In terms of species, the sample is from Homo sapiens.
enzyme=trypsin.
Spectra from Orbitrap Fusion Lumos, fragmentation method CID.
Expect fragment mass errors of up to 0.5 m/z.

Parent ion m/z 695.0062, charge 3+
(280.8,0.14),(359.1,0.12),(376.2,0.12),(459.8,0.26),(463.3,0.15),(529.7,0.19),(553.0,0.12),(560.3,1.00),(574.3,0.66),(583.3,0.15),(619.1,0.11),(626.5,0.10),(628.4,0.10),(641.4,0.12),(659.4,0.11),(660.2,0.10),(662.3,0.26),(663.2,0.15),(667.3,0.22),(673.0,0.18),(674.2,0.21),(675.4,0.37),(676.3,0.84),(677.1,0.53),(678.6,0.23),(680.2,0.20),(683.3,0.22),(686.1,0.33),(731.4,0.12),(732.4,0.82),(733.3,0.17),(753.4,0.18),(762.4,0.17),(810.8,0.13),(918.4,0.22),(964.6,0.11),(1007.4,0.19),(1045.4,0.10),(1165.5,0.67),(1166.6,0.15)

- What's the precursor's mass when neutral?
  2081.997 Da, the result of (m/z minus 1.00728) times 3.

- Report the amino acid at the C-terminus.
  Lysine, written K.

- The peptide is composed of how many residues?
  Number of residues: 15.

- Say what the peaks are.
  280.8: y3++, 376.2: y1+, 459.8: y6++, 463.3: y2+, 560.3: y3+, 574.3: b9-H2O++, 583.3: b9++, 675.4: y4+, 676.3: b10++, 732.4: y5+, 733.3: y5+ isotope, 753.4: b12-H2O++, 762.4: b12++, 810.8: b13++, 918.4: y6+, 1007.4: b7+, 1165.5: b9+, 1166.6: b9+ isotope

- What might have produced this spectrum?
  (+229.16)-M(+15.99)EIDDGTSAWGDPSK(+229.16) (very strong)

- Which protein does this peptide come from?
  Trinucleotide repeat-containing gene 6A protein (TNRC6A, Q8NDV7), residues 999 to 1013.

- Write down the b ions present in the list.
  b7, b9, b10, b12 and b13.

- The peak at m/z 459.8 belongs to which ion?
  m/z 459.8, ion y6++, the last 6 residues (WGDPSK), charge 2+.